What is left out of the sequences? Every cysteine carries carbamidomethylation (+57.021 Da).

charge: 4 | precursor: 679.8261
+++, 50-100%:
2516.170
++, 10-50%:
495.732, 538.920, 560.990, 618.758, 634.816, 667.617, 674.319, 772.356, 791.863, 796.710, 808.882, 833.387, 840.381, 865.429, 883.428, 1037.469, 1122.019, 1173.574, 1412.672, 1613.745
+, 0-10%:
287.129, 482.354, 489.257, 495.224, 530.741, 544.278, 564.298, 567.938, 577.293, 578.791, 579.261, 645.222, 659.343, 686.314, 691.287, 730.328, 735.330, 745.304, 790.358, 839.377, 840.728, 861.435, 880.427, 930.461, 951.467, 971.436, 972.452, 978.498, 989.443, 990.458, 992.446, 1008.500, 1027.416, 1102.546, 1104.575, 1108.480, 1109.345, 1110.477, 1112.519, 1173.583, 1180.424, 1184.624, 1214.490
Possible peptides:
1. SLEGTRDTEIAMGSYQPHHTWATK 0.90
Modifications: none | Mass error: +1.5 ppm | Intensity explained: 42%
Identified fragments:
- y8²⁺, 489.26
- b9²⁺, 495.22
- y14³⁺, 538.92
- y9-H2O²⁺, 544.28
- y10²⁺, 634.82
- y13²⁺, 772.36
- y22³⁺, 839.38
- y7, 880.43
- b9-H2O, 971.44
- b9, 989.44
- b10, 1102.55
- b11, 1173.57
- y12, 1412.67
- y22, 2516.17

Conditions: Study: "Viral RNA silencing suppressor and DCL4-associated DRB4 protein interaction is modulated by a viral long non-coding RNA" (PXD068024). Species: Nicotiana benthamiana. Recorded for this sample: material: leaf; treatment: TurboID-EYFP-p14 (bait); extract: streptavidin enrichment of biotinylated proteins; dose: 200 µM biotin; time: 40 h post-infiltration plus 6 h biotin; method: timsTOF Pro 2, DDA. Digestion of the proteins employed trypsin.